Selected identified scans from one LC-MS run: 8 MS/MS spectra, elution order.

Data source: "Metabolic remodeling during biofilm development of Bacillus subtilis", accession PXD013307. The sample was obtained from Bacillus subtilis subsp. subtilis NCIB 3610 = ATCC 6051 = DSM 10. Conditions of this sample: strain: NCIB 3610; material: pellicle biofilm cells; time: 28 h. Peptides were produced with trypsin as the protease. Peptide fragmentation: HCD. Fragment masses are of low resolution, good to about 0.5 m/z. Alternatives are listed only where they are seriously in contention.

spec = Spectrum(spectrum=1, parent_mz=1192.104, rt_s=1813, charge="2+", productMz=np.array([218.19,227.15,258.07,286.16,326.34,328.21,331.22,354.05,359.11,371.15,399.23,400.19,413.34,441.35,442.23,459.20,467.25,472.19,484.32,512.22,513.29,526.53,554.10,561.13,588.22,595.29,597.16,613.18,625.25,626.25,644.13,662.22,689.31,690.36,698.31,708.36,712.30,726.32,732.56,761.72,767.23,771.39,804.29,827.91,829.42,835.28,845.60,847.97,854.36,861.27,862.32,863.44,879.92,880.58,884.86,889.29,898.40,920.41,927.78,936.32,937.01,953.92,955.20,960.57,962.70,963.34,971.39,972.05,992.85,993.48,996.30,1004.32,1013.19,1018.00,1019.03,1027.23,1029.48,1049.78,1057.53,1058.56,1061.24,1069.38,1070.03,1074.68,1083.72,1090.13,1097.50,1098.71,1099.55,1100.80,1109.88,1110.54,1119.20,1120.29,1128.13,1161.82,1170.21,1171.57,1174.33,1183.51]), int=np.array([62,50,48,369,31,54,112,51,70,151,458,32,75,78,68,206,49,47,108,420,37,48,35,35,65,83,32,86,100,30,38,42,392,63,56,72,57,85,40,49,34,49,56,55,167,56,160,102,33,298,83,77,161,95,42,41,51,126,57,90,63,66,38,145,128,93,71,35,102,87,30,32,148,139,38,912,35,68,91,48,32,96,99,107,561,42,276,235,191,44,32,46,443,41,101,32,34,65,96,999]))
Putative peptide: ADVILLTHGHNDHVGDTEQIAK (99%)
Peak identities: y2 218.19; a3 258.07; b3 286.16; y3 331.22; a4 371.15; b4 399.23; b4 isotope 400.19; y4 459.20; a5 484.32; b5 512.22; b5 isotope 513.29; y5 588.22; b6 625.25; b6 isotope 626.25; y6 689.31; y6 isotope 690.36; a7 698.31; b7-H2O 708.36; b7 726.32; y7 804.29; y15 2+ 829.42; b16 2+ 847.97; y8 861.27; y8 isotope 862.32; y16 2+ 879.92; b9 920.41; y17 2+ 936.32; y9 960.57; y18 2+ 992.85; b19 2+ 1027.23; a10 1029.48; b10 1057.53; b10 isotope 1058.56; b20 2+ 1083.72; y10 1097.50; b21 2+ 1119.20; b11 1171.57; parent-H2O 2+ 1183.51

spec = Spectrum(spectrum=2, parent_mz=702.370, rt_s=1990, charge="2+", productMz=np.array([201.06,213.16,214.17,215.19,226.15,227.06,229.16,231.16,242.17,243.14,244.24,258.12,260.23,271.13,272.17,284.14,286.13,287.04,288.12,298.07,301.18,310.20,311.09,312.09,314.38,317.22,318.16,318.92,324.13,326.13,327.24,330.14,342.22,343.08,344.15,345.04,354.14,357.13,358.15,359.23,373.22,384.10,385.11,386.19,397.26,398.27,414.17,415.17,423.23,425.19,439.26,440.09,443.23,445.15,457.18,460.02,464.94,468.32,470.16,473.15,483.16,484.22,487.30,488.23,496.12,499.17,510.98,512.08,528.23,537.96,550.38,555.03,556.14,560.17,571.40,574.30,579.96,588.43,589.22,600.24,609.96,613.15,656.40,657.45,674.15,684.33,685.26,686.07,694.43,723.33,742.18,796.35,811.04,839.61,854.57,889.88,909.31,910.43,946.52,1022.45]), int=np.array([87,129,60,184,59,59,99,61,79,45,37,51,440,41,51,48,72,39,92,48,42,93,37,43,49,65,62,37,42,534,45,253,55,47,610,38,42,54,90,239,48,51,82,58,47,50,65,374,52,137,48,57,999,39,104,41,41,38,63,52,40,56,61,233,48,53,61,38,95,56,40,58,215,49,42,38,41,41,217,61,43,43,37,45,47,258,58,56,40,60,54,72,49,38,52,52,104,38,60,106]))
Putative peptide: GQPVIADYHIYK (90%)
Peak identities: y2 310.20; a4 354.14; y3 423.23; y4 560.17; y5 723.33; y7 909.31; y7 isotope 910.43; y8 1022.45

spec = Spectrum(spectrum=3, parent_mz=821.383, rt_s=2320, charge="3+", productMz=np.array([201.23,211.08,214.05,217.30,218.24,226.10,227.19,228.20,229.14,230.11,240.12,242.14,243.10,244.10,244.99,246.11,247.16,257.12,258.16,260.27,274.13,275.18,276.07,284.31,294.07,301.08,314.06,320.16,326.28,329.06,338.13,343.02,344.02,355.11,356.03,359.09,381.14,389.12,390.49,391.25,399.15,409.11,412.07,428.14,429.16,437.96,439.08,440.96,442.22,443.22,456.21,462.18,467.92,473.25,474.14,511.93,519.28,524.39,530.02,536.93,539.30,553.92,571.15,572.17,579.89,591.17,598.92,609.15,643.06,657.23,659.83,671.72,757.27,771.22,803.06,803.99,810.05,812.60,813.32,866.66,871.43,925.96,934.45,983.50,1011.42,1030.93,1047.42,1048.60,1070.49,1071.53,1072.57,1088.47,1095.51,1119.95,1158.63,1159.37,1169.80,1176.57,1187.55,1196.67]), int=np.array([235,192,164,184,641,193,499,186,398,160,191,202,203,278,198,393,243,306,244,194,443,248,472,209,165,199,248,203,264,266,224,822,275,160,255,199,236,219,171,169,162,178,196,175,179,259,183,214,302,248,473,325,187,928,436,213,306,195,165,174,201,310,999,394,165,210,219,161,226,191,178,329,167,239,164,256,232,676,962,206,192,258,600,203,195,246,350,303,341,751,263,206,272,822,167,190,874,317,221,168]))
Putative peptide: LC(cam)SSYAQNESFQLGNEDMLKK (90%)
Peak identities: a2 246.11; y2-H2O 257.12; b2 274.13; y8 2+ 467.92; y4 519.28; b10 2+ 571.15; y8 934.45; y9 1047.42

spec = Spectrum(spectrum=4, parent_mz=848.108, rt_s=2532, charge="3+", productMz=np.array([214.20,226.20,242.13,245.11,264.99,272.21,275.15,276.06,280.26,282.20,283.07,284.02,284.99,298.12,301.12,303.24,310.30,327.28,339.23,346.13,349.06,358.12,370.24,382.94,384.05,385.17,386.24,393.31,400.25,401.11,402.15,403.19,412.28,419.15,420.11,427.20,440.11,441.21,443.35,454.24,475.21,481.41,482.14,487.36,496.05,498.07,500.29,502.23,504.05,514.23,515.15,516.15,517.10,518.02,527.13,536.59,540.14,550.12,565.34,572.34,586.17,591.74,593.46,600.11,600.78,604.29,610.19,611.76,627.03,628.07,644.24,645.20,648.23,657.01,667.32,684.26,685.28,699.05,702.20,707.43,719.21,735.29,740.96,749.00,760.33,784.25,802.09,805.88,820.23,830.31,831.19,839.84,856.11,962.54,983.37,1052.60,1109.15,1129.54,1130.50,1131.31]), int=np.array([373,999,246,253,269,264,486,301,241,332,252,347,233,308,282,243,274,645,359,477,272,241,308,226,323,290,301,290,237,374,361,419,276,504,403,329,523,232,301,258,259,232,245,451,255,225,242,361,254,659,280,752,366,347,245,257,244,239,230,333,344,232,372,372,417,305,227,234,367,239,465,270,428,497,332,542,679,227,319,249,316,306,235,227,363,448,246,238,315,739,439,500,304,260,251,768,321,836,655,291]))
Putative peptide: TPQIGFTETSHITPSILDEEAKK (99%)
Peak identities: y2 275.15; y3 346.13; b4 440.11; y4 475.21; y10 2+ 565.34; b11 2+ or y16 3+ 600.11; y5 604.29; b6 644.24; b12 2+ 657.01; b13 2+ 707.43; y6 719.21; y13 2+ 740.96; y14 2+ 784.25; b16 2+ 856.11; y10 1129.54; y10 isotope 1130.50

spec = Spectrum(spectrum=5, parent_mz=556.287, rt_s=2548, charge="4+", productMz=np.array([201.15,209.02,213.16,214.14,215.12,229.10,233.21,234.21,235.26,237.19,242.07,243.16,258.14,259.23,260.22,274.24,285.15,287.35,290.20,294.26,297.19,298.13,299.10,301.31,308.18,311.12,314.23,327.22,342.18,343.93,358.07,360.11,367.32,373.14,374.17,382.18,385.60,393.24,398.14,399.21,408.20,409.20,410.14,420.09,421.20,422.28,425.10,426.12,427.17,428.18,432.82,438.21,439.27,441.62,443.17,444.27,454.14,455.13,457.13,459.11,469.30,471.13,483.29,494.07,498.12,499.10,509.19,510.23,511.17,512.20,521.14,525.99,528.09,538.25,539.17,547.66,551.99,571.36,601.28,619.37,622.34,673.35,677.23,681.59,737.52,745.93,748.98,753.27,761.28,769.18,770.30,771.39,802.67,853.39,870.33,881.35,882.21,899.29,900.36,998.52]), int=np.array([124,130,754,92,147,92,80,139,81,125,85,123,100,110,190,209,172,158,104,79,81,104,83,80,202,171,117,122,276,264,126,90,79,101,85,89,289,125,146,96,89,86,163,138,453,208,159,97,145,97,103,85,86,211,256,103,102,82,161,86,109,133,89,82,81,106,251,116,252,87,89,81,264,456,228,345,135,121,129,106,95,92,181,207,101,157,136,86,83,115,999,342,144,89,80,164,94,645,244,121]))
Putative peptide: HVAIPTLEGYHNEEVIWSK (99%)
Peak identities: y2 234.21; b2 237.19; b3-H2O 290.20; b6-H2O 2+ 301.31; b3 308.18; y3 420.09; b4 421.20; y9 2+ 571.36; b6 619.37; y11 2+ 681.59; y12 2+ 745.93; y6 761.28; y13 2+ 802.67

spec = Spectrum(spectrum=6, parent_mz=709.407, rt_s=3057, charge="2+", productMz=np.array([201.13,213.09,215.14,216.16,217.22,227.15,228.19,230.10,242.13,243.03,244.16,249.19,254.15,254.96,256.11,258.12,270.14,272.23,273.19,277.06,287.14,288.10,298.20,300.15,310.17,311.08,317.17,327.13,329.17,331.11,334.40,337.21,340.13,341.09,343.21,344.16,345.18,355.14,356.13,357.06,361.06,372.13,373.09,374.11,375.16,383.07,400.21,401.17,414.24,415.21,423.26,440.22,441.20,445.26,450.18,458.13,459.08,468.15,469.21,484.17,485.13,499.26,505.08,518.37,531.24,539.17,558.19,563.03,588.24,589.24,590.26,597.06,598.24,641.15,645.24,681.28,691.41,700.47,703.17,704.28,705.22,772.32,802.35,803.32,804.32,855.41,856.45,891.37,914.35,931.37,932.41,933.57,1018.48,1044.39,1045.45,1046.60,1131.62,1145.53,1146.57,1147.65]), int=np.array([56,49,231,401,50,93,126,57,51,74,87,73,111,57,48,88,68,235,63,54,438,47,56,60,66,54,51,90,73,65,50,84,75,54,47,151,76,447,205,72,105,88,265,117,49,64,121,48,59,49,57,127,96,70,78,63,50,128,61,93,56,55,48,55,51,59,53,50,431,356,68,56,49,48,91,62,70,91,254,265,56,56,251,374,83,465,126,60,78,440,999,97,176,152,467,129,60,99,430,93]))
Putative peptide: SQALYPLSLGALGK (90%)
Peak identities: b2 216.16; b3-NH3 270.14; b3 287.14; y3-NH3 300.15; y3 317.17; a4 372.13; b4-NH3 383.07; b4 400.21; y5 445.26; y6 558.19; y7 645.24; parent-H2O 2+ 700.47; y9 855.41; y9 isotope 856.45; y10 1018.48; y11 1131.62

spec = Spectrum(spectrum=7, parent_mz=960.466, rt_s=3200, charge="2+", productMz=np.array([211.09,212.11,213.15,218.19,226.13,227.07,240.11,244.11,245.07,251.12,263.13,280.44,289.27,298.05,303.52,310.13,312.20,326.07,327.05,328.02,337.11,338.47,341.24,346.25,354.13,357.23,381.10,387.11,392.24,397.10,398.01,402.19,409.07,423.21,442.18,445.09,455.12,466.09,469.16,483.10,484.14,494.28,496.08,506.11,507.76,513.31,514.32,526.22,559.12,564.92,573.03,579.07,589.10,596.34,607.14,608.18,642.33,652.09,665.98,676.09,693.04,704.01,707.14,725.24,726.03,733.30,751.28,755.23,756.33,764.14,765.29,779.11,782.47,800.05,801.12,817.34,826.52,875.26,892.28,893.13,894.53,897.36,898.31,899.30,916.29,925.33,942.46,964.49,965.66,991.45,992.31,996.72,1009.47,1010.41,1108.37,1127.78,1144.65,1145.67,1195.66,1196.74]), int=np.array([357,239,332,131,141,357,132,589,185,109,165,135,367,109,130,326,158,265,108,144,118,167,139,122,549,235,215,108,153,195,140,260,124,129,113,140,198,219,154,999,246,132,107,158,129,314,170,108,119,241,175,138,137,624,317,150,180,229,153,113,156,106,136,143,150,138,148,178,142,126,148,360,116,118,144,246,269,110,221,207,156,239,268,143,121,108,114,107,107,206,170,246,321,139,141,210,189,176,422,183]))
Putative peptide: (pyro)-QQNELESVDELSYIAAK (99%)
Peak identities: y2 218.19; b2 240.11; y3 289.27; a3 326.07; b3-NH3 337.11; b3 354.13; y4 402.19; a4 455.12; b4-NH3 466.09; b4 483.10; b4 isotope 484.14; b5-NH3 579.07; b5 596.34; b6-H2O 707.14; b6 725.24; y7 765.29; y8 894.53; y9 1009.47; y9 isotope 1010.41; y10 1108.37; y11 1195.66; y11 isotope 1196.74

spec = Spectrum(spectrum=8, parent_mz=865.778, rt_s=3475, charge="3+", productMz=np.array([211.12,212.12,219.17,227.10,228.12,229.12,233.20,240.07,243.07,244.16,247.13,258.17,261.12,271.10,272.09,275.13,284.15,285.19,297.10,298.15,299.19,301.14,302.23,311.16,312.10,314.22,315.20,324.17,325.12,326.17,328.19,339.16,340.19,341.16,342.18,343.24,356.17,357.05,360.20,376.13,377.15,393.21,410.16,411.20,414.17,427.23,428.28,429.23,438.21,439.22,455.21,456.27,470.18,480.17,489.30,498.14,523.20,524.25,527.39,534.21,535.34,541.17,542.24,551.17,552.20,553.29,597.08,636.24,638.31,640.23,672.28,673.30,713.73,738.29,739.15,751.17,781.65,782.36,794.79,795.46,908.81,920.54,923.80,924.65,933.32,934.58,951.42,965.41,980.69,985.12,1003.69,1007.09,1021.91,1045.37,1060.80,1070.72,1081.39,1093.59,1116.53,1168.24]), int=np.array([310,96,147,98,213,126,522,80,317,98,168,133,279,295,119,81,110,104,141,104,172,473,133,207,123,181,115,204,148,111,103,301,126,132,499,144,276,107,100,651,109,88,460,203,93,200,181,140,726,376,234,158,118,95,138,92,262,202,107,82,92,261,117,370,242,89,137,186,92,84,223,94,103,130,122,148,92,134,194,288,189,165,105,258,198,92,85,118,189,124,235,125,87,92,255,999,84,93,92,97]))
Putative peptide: FLDMEIGQVSPVYLHDLSLYQK (99%)
Peak identities: a2 233.20; b2-H2O 243.07; b2 261.12; y2 275.13; b3 376.13; b3 isotope 377.15; y3 438.21; y4 551.17; b5 636.24; y5 638.31; y12 2+ 738.29; y17 2+ 980.69; b19-H2O 2+ 1070.72; y9 1116.53; y20 2+ 1168.24